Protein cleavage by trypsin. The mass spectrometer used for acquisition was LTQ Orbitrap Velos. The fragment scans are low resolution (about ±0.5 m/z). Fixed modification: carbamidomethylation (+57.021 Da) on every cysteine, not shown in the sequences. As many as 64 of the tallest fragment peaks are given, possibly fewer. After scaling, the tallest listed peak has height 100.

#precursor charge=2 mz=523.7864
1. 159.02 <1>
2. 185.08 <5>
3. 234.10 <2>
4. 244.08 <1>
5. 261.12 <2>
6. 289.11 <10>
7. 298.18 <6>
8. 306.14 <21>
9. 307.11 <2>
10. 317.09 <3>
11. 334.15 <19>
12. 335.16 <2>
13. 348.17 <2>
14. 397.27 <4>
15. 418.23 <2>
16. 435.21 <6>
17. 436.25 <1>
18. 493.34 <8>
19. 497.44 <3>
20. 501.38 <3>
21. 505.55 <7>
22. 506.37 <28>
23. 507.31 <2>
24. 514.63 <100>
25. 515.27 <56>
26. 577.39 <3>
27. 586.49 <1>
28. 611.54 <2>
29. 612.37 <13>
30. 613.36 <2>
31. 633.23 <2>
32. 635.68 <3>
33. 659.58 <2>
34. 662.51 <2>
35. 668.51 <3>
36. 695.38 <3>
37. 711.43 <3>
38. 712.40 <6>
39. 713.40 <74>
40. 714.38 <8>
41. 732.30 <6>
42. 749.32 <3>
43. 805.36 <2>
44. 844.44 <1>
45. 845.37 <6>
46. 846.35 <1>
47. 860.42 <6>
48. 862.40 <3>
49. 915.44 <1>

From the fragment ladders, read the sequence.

The neutral mass calculated from the precursor m/z 523.7864 and charge 2+ is 1045.558 Da.

With water plus a proton (19.018) as the starting point, the y ladder from the C-terminus reads:
y ion 185.08: +166.06 = an open gap
y ion 298.18: +113.10 = L/I
y ion 397.27: +99.09 = V
y ion 612.37: +215.10 = a mass that would fit K/Q + S, or N + T
y ion 713.40: +101.03 = T
y ion 860.42: +147.02 = F
Step from the final y ion to the whole peptide (MH+): 186.15 = W

The b ladder begins at 1.007 (a proton) and is read from the N-terminus:
b2 334.15: +333.14 = a mass that would fit F + W, or M(+15.99) + W
b3 435.21: +101.06 = T
b ion 749.32: +314.11 = a mass that would fit K/Q + W
b ion 862.40: +113.08 = L/I
Last b -> MH+ - H2O (whole peptide): 166.15 = an open gap

These steps get as far as WFT<gap 215.10>VL<gap 166.06>, leaving the gaps open. L stands for leucine or isoleucine, which have the same mass.

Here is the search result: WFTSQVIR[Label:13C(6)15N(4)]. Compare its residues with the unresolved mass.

SQ weighs 215.091, for the gap of 215.10.
R[Label:13C(6)15N(4)] weighs 166.109, for the gap of 166.06.
Its calculated mass is 1045.558 Da, and the precursor gives 1045.558.

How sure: 99%
Peaks accounted for: 185.08 -> y1 | 298.18 -> y2 | 306.14 -> a2 | 317.09 -> b2-NH3 | 334.15 -> b2 | 397.27 -> y3 | 435.21 -> b3 | 436.25 -> b3 13C | 514.63 -> prec-H2O²⁺ | 612.37 -> y5 | 613.36 -> y5 13C | 633.23 -> b5-NH3 | 695.38 -> y6-H2O | 713.40 -> y6 | 714.38 -> y6 13C | 732.30 -> b6-NH3 | 749.32 -> b6 | 844.44 -> b7-H2O | 845.37 -> b7-NH3 | 846.35 -> b7-NH3 13C | 860.42 -> y7 | 862.40 -> b7